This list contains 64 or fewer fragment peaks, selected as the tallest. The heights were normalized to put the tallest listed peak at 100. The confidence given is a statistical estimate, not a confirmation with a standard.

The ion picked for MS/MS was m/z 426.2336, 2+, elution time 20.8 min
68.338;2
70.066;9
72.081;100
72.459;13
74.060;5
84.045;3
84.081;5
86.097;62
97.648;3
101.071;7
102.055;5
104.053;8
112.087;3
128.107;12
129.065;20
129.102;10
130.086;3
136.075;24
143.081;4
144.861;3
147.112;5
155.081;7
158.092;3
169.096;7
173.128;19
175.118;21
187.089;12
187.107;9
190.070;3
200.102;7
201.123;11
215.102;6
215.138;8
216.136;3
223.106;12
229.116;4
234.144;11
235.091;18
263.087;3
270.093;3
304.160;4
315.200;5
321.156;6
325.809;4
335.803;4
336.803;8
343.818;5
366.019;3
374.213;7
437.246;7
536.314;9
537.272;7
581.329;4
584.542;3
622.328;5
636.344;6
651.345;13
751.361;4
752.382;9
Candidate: VTDVVYR, near certain
Modified residues: none; Calculated monoisotopic mass: 850.4549 Da; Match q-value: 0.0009; Species: Nitrospira moscoviensis; Precursor neutral mass: 850.453 Da
Assignments: 175.118 y1 +R; 437.246 y3 +VY; 536.314 y4 +V; 651.345 y5 +D; 752.382 y6 +T; 201.123 b2 +VT; 158.092 y1-NH3; 321.156 y2-NH3; 173.128 a2; 72.081 Imm-V; 74.060 Imm-T; 112.087 Imm-R-NH3; 136.075 Imm-Y

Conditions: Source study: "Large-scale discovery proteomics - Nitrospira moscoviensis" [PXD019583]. The biological source of the sample is Nitrospira moscoviensis. The sample: run type: fraction series; strain: M-1; genome: NZ_CP011801.1; material: cells; medium: NOB mineral salts medium with nitrite; setting: membrane bioreactor, steady state; extract: soluble protein fraction, high pH reversed-phase fractionated; fraction: high pH fraction 8. Proteins were cut into peptides with trypsin. Data were collected on Q Exactive.